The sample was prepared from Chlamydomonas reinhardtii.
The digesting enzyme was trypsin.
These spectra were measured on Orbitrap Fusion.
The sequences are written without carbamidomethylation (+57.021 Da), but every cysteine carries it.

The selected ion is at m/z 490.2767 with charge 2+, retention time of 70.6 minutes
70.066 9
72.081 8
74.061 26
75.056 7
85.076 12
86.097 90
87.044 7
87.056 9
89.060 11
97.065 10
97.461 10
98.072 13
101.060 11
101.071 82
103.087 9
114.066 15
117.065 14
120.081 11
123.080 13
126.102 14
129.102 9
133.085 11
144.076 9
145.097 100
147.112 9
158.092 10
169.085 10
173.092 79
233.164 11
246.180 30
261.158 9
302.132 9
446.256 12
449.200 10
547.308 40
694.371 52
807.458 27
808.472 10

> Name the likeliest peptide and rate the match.
1) TALFTAEVK, very high, 99%

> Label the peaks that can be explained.
ion	m/z
a2	145.097
Imm-L/I	86.097
b2	173.092
y6	694.371
y5	547.308
y2	246.180
y7	807.458
a1	74.061
y4	446.256
Imm-F	120.081
int. LF-CO	233.164
int. FTAE	449.200
int. LF	261.158
int. TAE	302.132
y1-H2O	129.102
y1	147.112
Imm-V	72.081

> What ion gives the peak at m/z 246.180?
At m/z 246.180 the ion is y2, which denotes the last 2 residues (VK), charge 1+.

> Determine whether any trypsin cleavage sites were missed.
No.

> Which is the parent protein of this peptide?
Uncharacterized protein (CHLRE_02g093650v5, A8I9I9), residues 77 to 85.

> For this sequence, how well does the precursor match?
The calculated m/z comes out at 490.2766, for an error of +0.3 ppm.